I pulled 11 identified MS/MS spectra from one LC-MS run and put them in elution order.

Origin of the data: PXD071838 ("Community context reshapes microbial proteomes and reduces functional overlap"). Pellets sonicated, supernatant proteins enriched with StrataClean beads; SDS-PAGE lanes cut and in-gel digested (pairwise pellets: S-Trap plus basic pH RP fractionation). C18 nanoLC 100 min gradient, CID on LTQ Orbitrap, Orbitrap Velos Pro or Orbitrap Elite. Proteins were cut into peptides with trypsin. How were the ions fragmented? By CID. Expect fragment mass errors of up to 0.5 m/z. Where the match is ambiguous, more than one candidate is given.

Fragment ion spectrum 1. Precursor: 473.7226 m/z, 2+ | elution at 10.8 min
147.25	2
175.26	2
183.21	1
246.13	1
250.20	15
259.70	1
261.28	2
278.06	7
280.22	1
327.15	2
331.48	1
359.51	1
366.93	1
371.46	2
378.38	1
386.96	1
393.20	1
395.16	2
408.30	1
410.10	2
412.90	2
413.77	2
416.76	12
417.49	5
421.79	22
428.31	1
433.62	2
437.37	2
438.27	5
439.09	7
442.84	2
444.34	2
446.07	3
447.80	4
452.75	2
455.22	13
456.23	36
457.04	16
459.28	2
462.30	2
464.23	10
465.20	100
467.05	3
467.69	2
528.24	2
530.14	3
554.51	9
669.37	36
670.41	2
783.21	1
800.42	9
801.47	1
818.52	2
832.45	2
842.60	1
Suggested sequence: NYDHNGVK
Confidence in the match: 0.99
Calculated mass: 945.4304 Da; Error: +0.2 ppm; Matched intensity: 51%; Neutral mass: 945.431 Da
Interpreted peaks:
147.25	y1
250.20	a2
416.76	y7 2+
465.20	p-H2O 2+
530.14	b4
554.51	y5
669.37	y6
670.41	y6 iso1
800.42	b7
801.47	b7 iso1

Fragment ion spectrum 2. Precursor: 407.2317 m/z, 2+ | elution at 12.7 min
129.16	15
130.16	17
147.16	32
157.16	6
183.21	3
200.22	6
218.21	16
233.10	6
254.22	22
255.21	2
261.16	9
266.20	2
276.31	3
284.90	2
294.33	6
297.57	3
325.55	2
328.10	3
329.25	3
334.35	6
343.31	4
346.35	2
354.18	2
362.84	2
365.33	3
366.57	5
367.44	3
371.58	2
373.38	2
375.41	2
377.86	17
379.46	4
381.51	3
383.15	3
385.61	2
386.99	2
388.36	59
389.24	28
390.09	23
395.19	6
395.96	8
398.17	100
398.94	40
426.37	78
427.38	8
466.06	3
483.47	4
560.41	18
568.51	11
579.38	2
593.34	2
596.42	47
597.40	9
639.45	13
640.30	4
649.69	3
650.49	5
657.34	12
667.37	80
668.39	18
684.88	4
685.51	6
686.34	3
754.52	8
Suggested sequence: RPGDGIAK
Confidence in the match: 0.99
Calculated mass: 812.4505 Da; Error: -2.0 ppm; Matched intensity: 68%; Neutral mass: 812.449 Da
Interpreted peaks:
129.16	a1 or y1-H2O
130.16	y1-NH3
147.16	y1
200.22	y2-H2O
218.21	y2
254.22	b2
294.33	b3-NH3
329.25	y7 2+
388.36	y4
398.17	p-H2O 2+
426.37	b4
427.38	b4 iso1
560.41	y6
579.38	b6-NH3
596.42	b6
597.40	b6 iso1
639.45	a7 or y7-H2O
657.34	y7
667.37	b7
668.39	b7 iso1

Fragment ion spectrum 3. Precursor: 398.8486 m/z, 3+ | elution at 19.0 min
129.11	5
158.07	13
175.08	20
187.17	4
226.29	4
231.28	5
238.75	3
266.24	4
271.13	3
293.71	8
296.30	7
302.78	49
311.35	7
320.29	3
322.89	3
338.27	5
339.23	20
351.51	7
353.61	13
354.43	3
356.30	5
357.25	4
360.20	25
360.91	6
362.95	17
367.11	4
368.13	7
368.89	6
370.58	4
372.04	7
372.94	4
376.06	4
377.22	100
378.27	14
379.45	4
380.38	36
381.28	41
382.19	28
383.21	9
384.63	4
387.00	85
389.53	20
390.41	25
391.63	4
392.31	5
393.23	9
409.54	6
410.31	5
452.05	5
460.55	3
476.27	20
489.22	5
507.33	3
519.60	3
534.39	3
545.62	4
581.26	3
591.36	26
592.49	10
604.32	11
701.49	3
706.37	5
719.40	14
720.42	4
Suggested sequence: DKNMDDVTEK
Confidence in the match: 0.99
Calculated mass: 1193.5234 Da; Error: +0.5 ppm; Matched intensity: 39%; Neutral mass: 1193.524 Da
Interpreted peaks:
129.11	y1-H2O
296.30	y5 2+
302.78	b5 2+
353.61	y6 2+
360.20	b6 2+ or y3-NH3
377.22	y3
378.27	y3 iso1
393.23	p-H2O 3+
476.27	y4
489.22	b4
591.36	y5
592.49	y5 iso1
604.32	b5
706.37	y6
719.40	b6
720.42	b6 iso1

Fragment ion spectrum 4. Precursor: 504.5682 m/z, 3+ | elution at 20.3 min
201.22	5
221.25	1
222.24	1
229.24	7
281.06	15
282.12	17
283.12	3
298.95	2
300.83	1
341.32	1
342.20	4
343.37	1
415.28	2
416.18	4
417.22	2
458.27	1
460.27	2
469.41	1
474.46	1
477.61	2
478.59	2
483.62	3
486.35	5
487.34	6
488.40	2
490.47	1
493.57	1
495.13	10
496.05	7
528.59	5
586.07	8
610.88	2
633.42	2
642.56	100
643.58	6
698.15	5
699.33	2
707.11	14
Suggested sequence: VELDTSDSNM[Oxidation]KEK
Confidence in the match: 0.90
Calculated mass: 1510.6821 Da; Error: +0.4 ppm; Matched intensity: 52%; Neutral mass: 1510.683 Da
Interpreted peaks:
201.22	a2
342.20	b3
415.28	b8-H2O 2+
586.07	y10 2+
642.56	y11 2+
707.11	y12 2+

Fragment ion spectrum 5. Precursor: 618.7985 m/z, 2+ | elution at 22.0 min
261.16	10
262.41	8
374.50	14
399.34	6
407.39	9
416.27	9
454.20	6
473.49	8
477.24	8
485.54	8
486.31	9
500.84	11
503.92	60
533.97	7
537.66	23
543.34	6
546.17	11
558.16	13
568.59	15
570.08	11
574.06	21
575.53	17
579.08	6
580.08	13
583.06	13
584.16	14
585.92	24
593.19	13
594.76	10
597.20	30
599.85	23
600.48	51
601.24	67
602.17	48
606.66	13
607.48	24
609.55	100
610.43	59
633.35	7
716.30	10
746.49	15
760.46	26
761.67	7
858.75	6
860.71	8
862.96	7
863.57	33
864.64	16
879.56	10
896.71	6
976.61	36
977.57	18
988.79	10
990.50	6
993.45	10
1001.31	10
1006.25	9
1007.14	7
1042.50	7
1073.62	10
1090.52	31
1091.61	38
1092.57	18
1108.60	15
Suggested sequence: TEMDRTELNK
Confidence in the match: 0.99
Calculated mass: 1235.5816 Da; Error: +0.7 ppm; Matched intensity: 35%; Neutral mass: 1235.582 Da
Interpreted peaks:
261.16	y2
374.50	y3
477.24	b4
485.54	y4-H2O
486.31	y4-NH3
503.92	y8 2+
568.59	y9 2+
609.55	p-H2O 2+
633.35	b5
716.30	b6-H2O
760.46	y6
863.57	b7
864.64	b7 iso1
976.61	b8
977.57	b8 iso1
1073.62	b9-NH3
1090.52	b9

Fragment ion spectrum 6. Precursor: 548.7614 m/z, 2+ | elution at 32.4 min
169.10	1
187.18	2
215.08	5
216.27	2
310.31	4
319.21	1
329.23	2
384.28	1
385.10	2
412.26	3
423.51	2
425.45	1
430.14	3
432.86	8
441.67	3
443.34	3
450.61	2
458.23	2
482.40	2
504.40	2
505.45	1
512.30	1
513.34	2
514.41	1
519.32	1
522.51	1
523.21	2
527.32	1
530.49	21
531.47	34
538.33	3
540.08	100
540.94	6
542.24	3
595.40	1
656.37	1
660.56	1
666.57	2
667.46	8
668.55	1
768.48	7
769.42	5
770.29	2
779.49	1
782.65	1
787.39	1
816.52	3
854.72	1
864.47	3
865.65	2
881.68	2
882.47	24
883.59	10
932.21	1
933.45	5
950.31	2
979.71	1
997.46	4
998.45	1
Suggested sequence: VDNTEDLYK
Confidence in the match: 0.99
Calculated mass: 1095.5084 Da; Error: -0.2 ppm; Matched intensity: 62%; Neutral mass: 1095.508 Da
Interpreted peaks:
187.18	a2
215.08	b2
310.31	y2
329.23	b3
412.26	b4-H2O
423.51	y3
430.14	b4
441.67	y7 2+
538.33	y4
540.08	p-H2O 2+
542.24	b5-NH3
667.46	y5
668.55	y5 iso1
768.48	y6
864.47	y7-H2O
865.65	y7-H2O iso1
882.47	y7
883.59	y7 iso1
933.45	b8-NH3
950.31	b8
997.46	y8
998.45	y8 iso1

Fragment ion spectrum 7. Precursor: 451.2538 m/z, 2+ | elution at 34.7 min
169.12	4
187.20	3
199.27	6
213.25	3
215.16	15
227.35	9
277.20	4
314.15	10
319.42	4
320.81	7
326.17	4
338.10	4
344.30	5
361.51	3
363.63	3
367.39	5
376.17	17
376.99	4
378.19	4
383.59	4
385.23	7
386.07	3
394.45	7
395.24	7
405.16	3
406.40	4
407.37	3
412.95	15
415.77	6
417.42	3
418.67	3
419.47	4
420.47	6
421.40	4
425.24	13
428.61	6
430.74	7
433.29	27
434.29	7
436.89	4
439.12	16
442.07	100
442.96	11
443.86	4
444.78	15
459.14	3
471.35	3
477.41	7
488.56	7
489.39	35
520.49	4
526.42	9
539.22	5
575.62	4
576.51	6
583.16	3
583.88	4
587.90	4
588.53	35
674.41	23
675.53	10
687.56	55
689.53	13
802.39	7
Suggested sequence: VDVVLNDK
Confidence in the match: 0.99
Calculated mass: 900.4916 Da; Error: +1.6 ppm; Matched intensity: 44%; Neutral mass: 900.493 Da
Interpreted peaks:
187.20	a2
215.16	b2
314.15	b3
376.17	y3
376.99	y3 iso1
442.07	p-H2O 2+
471.35	y4-H2O
489.39	y4
526.42	b5
588.53	y5
687.56	y6

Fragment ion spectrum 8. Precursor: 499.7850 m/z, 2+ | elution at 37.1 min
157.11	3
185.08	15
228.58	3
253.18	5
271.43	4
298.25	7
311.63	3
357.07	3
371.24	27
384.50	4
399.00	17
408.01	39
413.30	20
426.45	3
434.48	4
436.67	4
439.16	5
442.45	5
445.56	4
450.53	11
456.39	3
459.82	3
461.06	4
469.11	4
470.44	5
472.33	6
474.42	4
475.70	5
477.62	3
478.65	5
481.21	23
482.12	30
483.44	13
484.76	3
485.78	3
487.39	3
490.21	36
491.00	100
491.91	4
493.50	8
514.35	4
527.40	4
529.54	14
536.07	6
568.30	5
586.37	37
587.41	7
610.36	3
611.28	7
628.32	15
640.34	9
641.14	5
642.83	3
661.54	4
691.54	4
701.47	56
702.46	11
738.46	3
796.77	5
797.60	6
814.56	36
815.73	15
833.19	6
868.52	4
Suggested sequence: LAIDGGTPVR
Confidence in the match: 0.99
Calculated mass: 997.5556 Da; Error: -0.2 ppm; Matched intensity: 61%; Neutral mass: 997.555 Da
Interpreted peaks:
185.08	b2
298.25	b3
371.24	y3
399.00	y8-H2O 2+
408.01	y8 2+
413.30	b4
470.44	b5
472.33	y4
491.00	p-H2O 2+
527.40	b6
529.54	y5
568.30	y6-H2O
586.37	y6
587.41	y6 iso1
610.36	b7-H2O
628.32	b7
701.47	y7
702.46	y7 iso1
814.56	y8
815.73	y8 iso1
868.52	y9-NH3

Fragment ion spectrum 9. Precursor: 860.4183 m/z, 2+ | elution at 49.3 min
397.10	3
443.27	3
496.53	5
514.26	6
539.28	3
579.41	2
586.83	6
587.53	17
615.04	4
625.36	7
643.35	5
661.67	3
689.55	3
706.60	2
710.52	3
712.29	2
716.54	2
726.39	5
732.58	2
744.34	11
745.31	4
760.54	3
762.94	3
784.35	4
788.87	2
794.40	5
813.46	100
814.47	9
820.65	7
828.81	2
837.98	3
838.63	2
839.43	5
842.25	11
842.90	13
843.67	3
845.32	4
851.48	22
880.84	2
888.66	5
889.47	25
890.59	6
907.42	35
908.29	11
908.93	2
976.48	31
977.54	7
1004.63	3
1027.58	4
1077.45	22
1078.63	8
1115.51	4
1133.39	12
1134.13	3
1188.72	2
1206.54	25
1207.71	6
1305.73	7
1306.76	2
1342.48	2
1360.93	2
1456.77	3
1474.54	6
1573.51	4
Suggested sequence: AETLVETYPEPEDVK
Confidence in the match: 0.99
Calculated mass: 1718.8251 Da; Error: -1.8 ppm; Matched intensity: 77%; Neutral mass: 1718.822 Da
Interpreted peaks:
397.10	b4-H2O
514.26	b5
539.28	y9 2+
587.53	y5
625.36	b6-H2O
643.35	b6
726.39	b7-H2O
744.34	b7
745.31	b7 iso1
760.54	y13 2+
813.46	y7
814.47	y7 iso1
851.48	p-H2O 2+
889.47	b8-H2O
890.59	b8-H2O iso1
907.42	b8
908.29	b8 iso1
976.48	y8
977.54	y8 iso1
1004.63	b9
1077.45	y9
1078.63	y9 iso1
1115.51	b10-H2O
1133.39	b10
1206.54	y10
1207.71	y10 iso1
1305.73	y11
1306.76	y11 iso1
1456.77	b13-H2O
1474.54	b13
1573.51	b14

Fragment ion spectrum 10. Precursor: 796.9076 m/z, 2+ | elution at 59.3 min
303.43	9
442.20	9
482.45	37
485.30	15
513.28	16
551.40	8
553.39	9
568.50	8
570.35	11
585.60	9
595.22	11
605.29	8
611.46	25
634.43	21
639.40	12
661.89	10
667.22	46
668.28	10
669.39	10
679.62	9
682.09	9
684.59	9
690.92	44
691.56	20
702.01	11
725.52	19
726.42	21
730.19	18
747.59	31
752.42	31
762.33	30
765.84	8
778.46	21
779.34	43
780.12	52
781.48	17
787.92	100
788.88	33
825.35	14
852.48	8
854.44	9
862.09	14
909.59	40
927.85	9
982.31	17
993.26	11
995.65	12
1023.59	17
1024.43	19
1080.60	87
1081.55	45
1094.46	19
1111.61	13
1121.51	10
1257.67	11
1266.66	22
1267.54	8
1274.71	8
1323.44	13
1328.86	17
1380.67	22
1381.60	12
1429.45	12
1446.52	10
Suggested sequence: VLGGWGNIANEYATK
Confidence in the match: 0.99
Calculated mass: 1591.7995 Da; Error: +0.7 ppm; Matched intensity: 49%; Neutral mass: 1591.801 Da
Interpreted peaks:
482.45	y4
485.30	a5
513.28	b5
570.35	b6
611.46	y5
684.59	b7
690.92	y13 2+
725.52	y6
747.59	y14 2+
778.46	y7-H2O
787.92	p-H2O 2+
909.59	y8
1023.59	y9
1080.60	y10
1081.55	y10 iso1
1111.61	b11
1257.67	b12-NH3
1266.66	y11
1267.54	y11 iso1
1274.71	b12
1328.86	b13-NH3
1380.67	y13
1381.60	y13 iso1

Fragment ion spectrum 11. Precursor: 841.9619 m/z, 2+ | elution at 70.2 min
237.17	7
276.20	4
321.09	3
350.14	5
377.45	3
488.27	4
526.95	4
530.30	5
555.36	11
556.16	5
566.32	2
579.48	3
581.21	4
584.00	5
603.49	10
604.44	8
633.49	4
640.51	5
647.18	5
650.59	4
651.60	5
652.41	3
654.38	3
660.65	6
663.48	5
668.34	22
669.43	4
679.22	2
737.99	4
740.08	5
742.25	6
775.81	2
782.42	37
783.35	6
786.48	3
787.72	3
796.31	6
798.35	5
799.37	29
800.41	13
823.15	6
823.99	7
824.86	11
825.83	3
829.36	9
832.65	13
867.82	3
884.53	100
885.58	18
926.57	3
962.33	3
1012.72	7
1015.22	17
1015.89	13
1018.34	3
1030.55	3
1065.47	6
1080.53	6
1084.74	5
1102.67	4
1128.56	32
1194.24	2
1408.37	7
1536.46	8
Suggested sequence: ILNDVLMPAINDVGAK
Confidence in the match: 0.99
Calculated mass: 1681.9073 Da; Error: +1.2 ppm; Matched intensity: 59%; Neutral mass: 1681.909 Da
Interpreted peaks:
555.36	b5
603.49	y6
668.34	b6
669.43	b6 iso1
782.42	b7-NH3
783.35	b7-NH3 iso1
799.37	b7
800.41	b7 iso1
832.65	p-H2O 2+
884.53	y9
885.58	y9 iso1
1015.22	y10
1080.53	b10
1128.56	y11
1536.46	b15